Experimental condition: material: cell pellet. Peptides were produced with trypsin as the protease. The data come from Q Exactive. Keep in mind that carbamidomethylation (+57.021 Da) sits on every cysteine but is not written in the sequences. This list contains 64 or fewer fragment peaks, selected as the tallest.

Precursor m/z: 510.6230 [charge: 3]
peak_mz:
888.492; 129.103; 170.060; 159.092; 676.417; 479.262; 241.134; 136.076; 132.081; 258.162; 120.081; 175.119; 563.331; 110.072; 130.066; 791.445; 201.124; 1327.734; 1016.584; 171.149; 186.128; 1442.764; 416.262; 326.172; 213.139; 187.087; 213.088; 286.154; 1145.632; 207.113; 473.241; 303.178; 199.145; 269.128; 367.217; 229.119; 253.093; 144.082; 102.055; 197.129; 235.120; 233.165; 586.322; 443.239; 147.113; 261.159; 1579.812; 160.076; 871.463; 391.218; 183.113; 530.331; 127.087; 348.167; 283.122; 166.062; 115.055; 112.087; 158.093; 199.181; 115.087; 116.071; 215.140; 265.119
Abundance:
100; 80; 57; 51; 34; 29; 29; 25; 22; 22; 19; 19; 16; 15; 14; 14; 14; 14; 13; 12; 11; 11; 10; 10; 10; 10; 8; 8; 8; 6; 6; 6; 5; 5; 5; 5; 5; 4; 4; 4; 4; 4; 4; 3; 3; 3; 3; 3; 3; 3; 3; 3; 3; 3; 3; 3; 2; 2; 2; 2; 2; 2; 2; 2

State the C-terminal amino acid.
The residue is arginine (R).

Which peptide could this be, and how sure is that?
WVVEKPDLFIQR
Match confidence: high
Runners-up: none in contention

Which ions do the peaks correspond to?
[(888.492, "y7"), (159.092, "imm W"), (676.417, "y5"), (258.162, "a2"), (120.081, "imm F"), (175.119, "y1"), (563.331, "y4"), (791.445, "y6"), (201.124, "internal VE-CO"), (1016.584, "y8"), (171.149, "internal VV-CO"), (416.262, "y3"), (326.172, "internal PDL"), (213.088, "internal PD"), (286.154, "b2"), (1145.632, "y9"), (473.241, "internal PDLF"), (303.178, "y2"), (199.145, "internal VV"), (367.217, "b3-H2O"), (229.119, "internal VE"), (102.055, "imm E"), (233.165, "internal LF-CO"), (586.322, "internal PDLFI"), (261.159, "internal LF"), (871.463, "y7-NH3"), (112.087, "imm R-NH3"), (158.093, "y1-NH3")]
Probably mixed in: AYEVHDLGIGRDADELLR, charge 4, m/z 511.27; its peaks: y4 530.331, y12 1327.734, y13 1442.764, y14 1579.812